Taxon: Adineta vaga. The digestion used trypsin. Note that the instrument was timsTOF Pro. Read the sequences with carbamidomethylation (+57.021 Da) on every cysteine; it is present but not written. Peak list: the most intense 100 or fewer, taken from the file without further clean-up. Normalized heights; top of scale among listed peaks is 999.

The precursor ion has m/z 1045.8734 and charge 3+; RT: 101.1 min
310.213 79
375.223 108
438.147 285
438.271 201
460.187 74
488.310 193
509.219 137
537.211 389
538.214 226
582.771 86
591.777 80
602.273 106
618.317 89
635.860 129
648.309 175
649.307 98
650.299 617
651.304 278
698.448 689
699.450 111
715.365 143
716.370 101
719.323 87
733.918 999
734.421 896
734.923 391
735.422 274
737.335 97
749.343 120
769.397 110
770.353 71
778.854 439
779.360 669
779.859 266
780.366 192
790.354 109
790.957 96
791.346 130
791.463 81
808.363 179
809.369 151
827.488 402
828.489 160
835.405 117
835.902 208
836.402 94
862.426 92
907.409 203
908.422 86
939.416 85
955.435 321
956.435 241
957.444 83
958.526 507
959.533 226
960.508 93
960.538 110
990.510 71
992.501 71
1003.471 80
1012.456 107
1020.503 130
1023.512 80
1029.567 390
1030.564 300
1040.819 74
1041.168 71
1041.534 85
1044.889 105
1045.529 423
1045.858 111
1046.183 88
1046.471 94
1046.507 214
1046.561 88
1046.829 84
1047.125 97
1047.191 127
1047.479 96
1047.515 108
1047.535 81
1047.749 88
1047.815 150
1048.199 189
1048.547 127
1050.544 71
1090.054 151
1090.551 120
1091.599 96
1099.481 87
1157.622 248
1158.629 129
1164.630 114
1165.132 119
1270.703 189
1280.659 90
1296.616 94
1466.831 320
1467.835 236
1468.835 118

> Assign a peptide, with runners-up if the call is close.
CNYVISAFGSTLNELPVIQAMEPILLDK (confidence 99%)

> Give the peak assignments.
733.918 is y13++; 734.421 is y13++ 13C; 698.448 is y6+; 650.299 is b5+; 958.526 is y8+; 827.488 is y7+; 734.923 is y13++ 13C2; 1029.567 is y9+; 537.211 is b4+; 955.435 is b8+; 1466.831 is y13+; 1030.564 is y9+ 13C; 438.147 is b3+; 651.304 is b5+ 13C; 735.422 is y13++ 13C3; 1157.622 is y10+; 956.435 is b8+ 13C; 1467.835 is y13+ 13C; 959.533 is y8+ 13C; 538.214 is b4+ 13C; 438.271 is internal PVIQ; 488.310 is y4+; 780.366 is a7+; 1270.703 is y11+; 808.363 is b7+; 828.489 is y7+ 13C; 809.369 is b7+ 13C; 509.219 is a4+; 791.346 is b7-NH3+; 1158.629 is y10+ 13C; 635.860 is y11++; 1165.132 is y21++ 13C; 1468.835 is y13+ 13C2; 1164.630 is y21++; 699.450 is y6+ 13C; 960.538 is y8+ 13C2; 790.354 is b7-H2O+; 375.223 is y3+; 1012.456 is b9+; 737.335 is b6+; 1296.616 is b12-NH3+; 719.323 is b6-H2O+; 1099.481 is b10+; 957.444 is b8+ 13C2; 310.213 is internal LPV; 460.187 is internal QAME

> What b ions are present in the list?
b3, b4, b5, b6, b7, b8, b9 and b10.

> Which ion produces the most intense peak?
mz=733.918; ion=y13++; description=the last 13 residues (PVIQAMEPILLDK), charge 2+